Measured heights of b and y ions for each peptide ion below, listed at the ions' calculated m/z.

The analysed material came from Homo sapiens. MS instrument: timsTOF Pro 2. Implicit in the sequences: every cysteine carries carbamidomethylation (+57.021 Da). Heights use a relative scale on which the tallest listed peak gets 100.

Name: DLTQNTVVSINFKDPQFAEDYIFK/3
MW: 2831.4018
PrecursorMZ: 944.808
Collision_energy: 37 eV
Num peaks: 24
229.118 100 b2
294.181 79 y2
330.166 89 b3
458.225 39 b4
570.329 45 y4
572.267 37 b5
629.311 59 y10++
673.315 60 b6
685.356 28 y5
772.384 37 b7
814.398 13 y6
871.452 19 b8
881.428 47 y14++
937.970 59 y15++
981.486 71 y16++
1031.020 15 y17++
1032.504 15 y8
1080.554 37 y18++
1131.078 39 y19++
1160.562 13 y9
1188.099 68 y20++
1252.129 39 y21++
1257.615 73 y10
1302.653 72 y22++

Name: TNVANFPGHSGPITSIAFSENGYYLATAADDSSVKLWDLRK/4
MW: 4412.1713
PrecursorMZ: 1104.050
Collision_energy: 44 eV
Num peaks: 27
315.166 43 b3
386.203 44 b4
416.298 56 y3
500.246 27 b5
531.325 26 y4
541.754 58 b11++
646.823 52 b13++
647.315 40 b6
740.863 11 b15++
744.367 14 b7
797.405 12 b16++
830.488 12 y6
832.923 24 b17++
888.468 73 y16++
945.010 69 y17++
1025.480 40 b10
1026.542 12 y18++
1082.501 28 b11
1100.027 11 b22++
1136.584 61 y20++
1231.716 11 y10
1258.127 62 y22++
1301.643 76 y23++
1375.177 58 y24++
1410.696 100 y25++
1532.807 25 y13
1664.839 27 b17

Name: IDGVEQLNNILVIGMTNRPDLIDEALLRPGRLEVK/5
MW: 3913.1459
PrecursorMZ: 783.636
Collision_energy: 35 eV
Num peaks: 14
286.140 74 b3
385.208 100 b4
514.251 91 b5
590.880 17 y10++
626.398 91 y11++
642.309 69 b6
690.920 34 y12++
755.393 56 b7
861.517 23 y15++
869.436 21 b8
983.479 56 b9
1096.563 84 b10
1247.184 37 y22++
1267.668 17 b23++

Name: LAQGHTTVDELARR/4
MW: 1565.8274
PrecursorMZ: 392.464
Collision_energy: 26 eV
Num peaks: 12
258.174 50 y4++
322.696 32 y5++
331.220 34 y2
380.209 100 y6++
402.257 15 y3
429.743 43 y7++
480.267 70 y8++
530.791 55 y9++
608.315 18 b6
627.831 76 y11++
644.384 54 y5
858.479 16 y7

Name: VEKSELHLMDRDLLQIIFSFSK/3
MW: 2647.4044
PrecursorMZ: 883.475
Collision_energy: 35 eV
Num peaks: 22
381.213 15 y3
573.288 78 b5
615.314 69 y5
669.845 100 b11++
686.372 57 b6
728.398 73 y6
733.922 37 y12++
823.431 43 b7
840.443 79 b14++
841.482 45 y7
856.956 30 y14++
961.014 16 b16++
969.540 15 y8
982.027 19 y16++
1038.569 34 y17++
1082.625 58 y9
1103.090 34 y18++
1146.606 39 y19++
1195.708 16 y10
1208.141 48 b20++
1210.654 16 y20++
1251.657 16 b21++

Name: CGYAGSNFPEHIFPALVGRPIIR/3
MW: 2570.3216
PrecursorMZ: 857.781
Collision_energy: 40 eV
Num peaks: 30
218.059 45 b2
381.123 52 b3
452.160 24 b4
498.340 40 y4
509.181 11 b5
546.356 45 y10++
596.213 32 b6
619.890 47 y11++
676.432 51 y12++
710.256 47 b7
744.962 59 y13++
809.483 55 y14++
810.531 24 y7
857.325 12 b8
858.009 72 y15++
931.544 79 y16++
988.565 23 y17++
1032.081 28 y18++
1060.592 100 y19++
1083.420 45 b10
1091.705 26 y10
1096.110 39 y20++
1177.642 29 y21++
1199.112 24 b22++
1206.153 40 y22++
1220.479 42 b11
1238.773 46 y11
1333.563 27 b12
1351.857 26 y12
1480.631 26 b13

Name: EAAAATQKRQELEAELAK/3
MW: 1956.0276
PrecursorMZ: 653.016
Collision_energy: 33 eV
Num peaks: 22
201.087 50 b2
272.124 86 b3
331.234 78 y3
386.203 59 b8++
460.277 14 y4
464.254 29 b9++
531.314 26 y5
593.825 84 y10++
649.347 16 b12++
657.872 30 y11++
660.356 31 y6
713.868 69 b13++
721.902 64 y12++
772.426 64 y13++
807.944 96 y14++
813.908 30 b15++
843.463 100 y15++
878.981 79 y16++
902.483 50 y8
914.500 12 y17++
1297.686 71 b12
1426.729 29 b13

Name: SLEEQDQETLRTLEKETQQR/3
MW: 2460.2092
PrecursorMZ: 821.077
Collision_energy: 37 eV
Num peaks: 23
330.166 35 b3
331.167 32 y5++
431.236 9 y3
459.209 44 b4
459.736 34 y7++
532.284 62 y4
566.801 37 y9++
587.267 11 b5
644.852 85 y10++
661.326 33 y5
702.294 23 b6
715.842 67 b12++
751.918 66 y12++
789.421 34 y6
880.469 37 y14++
918.464 27 y7
937.982 20 y15++
1002.011 62 y16++
1066.533 100 y17++
1131.054 85 y18++
1132.596 46 y9
1329.628 40 b11
1543.760 20 b13

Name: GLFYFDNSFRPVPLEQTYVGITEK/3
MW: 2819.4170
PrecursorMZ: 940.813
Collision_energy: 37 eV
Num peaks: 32
274.158 28 y5++
318.181 57 b3
377.203 42 y3
481.245 19 b4
519.777 84 y9++
547.309 100 y5
584.298 12 y10++
624.296 40 b10++
628.313 12 b5
646.377 31 y6
689.367 57 y12++
722.356 28 b12++
770.883 12 b13++
809.440 40 y7
891.946 15 b15++
910.488 14 y8
939.012 81 y16++
955.975 79 b16++
982.528 30 y17++
1039.549 49 y18++
1097.063 12 y19++
1167.589 35 y10
1170.597 95 y20++
1222.618 77 b21++
1247.584 12 b10
1252.129 74 y21++
1273.142 14 b22++
1280.673 27 y11
1325.663 41 y22++
1377.726 49 y12
1443.706 70 b12
1573.847 35 y14

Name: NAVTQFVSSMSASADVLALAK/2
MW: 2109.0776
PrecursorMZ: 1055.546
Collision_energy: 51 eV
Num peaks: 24
218.150 21 y2
285.156 60 b3
331.234 8 y3
386.203 58 b4
402.271 59 y4
514.262 64 b5
515.355 100 y5
614.424 49 y6
661.330 61 b6
729.451 8 y7
760.399 47 b7
800.488 40 y8
847.431 38 b8
887.520 29 y9
934.463 16 b9
958.557 18 y10
1045.589 49 y11
1152.535 37 b11
1176.629 48 y12
1263.661 45 y13
1310.604 21 b13
1350.693 46 y14
1449.762 58 y15
1596.830 17 y16